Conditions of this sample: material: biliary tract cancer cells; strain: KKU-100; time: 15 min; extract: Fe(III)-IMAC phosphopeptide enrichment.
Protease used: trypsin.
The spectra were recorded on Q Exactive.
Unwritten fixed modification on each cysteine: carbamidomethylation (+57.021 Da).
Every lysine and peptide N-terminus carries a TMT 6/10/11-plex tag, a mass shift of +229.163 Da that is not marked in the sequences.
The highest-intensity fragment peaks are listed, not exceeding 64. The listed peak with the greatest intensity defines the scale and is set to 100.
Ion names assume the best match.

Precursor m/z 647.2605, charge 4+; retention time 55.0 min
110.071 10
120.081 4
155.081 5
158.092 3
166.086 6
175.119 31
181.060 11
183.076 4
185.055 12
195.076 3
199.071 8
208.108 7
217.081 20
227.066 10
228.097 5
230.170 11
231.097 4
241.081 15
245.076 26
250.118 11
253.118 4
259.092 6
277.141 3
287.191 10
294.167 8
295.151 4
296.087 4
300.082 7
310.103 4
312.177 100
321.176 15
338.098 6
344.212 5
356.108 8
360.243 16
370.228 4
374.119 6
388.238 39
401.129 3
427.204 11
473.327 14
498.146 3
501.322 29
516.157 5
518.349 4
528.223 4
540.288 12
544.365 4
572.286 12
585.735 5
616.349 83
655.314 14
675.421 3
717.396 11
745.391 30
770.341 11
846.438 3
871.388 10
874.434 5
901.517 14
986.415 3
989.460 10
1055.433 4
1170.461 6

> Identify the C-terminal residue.
R, that is, arginine.

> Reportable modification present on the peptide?
Yes. To report: phosphorylation on S12.

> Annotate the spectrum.
175.119 y_1 +R, 312.177 y_2 +H, 427.204 y_3 +D, 540.288 y_4 +I, 655.314 y_5 +D, 770.341 y_6 +D, 871.388 y_7 +T, 986.415 y_8 +D, 287.191 b_1 +G, 388.238 b_2 +T, 501.322 b_3 +L, 616.349 b_4 +D, 745.391 b_5 +E, 874.434 b_6 +E, 989.460 b_7 +D, 158.092 y_1-NH3, 294.167 y_2-H2O, 295.151 y_2-NH3, 1055.433 y_9-H3PO4, 528.223 y_9-H3PO4++, 1170.461 y_10-H3PO4, 585.735 y_10-H3PO4++, 370.228 b_2-H2O, 360.243 a_2, 473.327 a_3, 717.396 a_5, 846.438 a_6, 199.071 internal-DT-H2O, 217.081 internal-DT, 227.066 internal-DE-H2O, 231.097 internal-EE-CO, 241.081 internal-EE-H2O, 245.076 internal-DE, 259.092 internal-EE, 356.108 internal-DEE-H2O, 374.119 internal-DEE, 110.071 imm. H, 230.170 intact tag

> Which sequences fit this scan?
GTLDEEDEEADS[Phospho]DTDDIDHR
Posterior probability: 0.99
Lower-ranked matches: n/a

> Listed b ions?
b1, b2, b3, b4, b5, b6 and b7.

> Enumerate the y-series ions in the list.
y1, y2, y3, y4, y5, y6, y7 and y8.

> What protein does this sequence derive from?
GPN-loop GTPase 1 (GPN1, Q9HCN4), residues 327 to 346.